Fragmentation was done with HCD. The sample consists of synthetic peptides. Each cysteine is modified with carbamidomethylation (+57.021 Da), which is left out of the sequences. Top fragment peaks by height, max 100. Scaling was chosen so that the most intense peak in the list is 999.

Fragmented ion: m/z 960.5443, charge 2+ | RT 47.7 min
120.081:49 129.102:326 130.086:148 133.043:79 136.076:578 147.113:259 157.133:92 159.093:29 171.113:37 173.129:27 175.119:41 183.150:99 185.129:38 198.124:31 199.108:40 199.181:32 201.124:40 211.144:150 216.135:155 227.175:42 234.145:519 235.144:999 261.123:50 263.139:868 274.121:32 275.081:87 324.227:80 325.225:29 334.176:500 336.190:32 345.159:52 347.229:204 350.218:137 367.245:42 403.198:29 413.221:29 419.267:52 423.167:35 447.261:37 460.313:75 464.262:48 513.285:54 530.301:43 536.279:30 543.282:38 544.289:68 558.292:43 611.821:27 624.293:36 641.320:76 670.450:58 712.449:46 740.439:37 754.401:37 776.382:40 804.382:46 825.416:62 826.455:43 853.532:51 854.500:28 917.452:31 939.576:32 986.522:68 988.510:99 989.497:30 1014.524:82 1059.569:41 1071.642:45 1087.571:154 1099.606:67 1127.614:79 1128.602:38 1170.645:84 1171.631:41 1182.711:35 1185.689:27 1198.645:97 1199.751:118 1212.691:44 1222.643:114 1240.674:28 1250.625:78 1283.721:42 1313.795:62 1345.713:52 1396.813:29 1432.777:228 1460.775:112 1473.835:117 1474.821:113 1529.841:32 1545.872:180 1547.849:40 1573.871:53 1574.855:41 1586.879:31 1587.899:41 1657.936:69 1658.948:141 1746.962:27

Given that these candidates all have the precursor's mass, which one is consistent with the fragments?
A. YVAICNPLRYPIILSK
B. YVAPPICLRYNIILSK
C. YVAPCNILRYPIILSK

Choose A, YVAICNPLRYPIILSK.

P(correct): 0.99
Peak identities: y(1)-H2O 129.102 | y(1)-NH3 130.086 | imm C(cam) 133.043 | imm Y 136.076 | y(1) 147.113 | int AI-CO 157.133 | int VA 171.113 | int LS-CO 173.129 | int PL-CO 183.150 | int AI 185.129 | int II-CO 199.181 | int LS 201.124 | int PL 211.144 | y(2)-H2O 216.135 | int II 227.175 | y(2) 234.145 | a(2) 235.144 | int YP 261.123 | b(2) 263.139 | int IC 274.121 | int CN 275.081 | int PII 324.227 | b(3) 334.176 | int AIC 345.159 | y(3) 347.229 | int PLR 367.245 | a(4) 419.267 | b(4) 447.261 | y(4) 460.313 | b(9)²⁺ 544.289 | y(6) 670.450 | b(9) 1087.571 | y(10) 1199.751 | a(10) 1222.643 | b(10) 1250.625 | y(11) 1313.795 | a(12) 1432.777 | b(12) 1460.775 | y(12) 1473.835 | y(14) 1657.936